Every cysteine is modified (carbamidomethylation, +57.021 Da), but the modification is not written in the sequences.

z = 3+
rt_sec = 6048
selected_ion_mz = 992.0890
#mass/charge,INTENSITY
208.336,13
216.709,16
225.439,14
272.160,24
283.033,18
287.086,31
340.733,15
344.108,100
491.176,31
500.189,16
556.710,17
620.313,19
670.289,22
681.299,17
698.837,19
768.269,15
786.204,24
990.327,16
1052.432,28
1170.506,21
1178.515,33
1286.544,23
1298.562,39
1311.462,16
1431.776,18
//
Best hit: [Formyl]-EEGFQPGGASLHSMMTPHGPDAECFEK (tentative)
Neutral mass: 2973.245 Da
Labelled peaks: y9 (1052.432), y11 (1286.544), y22 2+ (1178.515), b2 (287.086), b3 (344.108), b4 (491.176), internal ASL (272.160)

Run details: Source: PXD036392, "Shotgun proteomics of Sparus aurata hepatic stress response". The sample was sourced from Sparus aurata. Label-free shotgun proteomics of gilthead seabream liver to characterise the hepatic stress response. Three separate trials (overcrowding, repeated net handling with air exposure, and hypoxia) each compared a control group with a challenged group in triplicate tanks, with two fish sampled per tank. Conditions of this sample: material: liver; trial: net handling; time: 45 days. Protease for the digest: trypsin. Instrument: Q Exactive.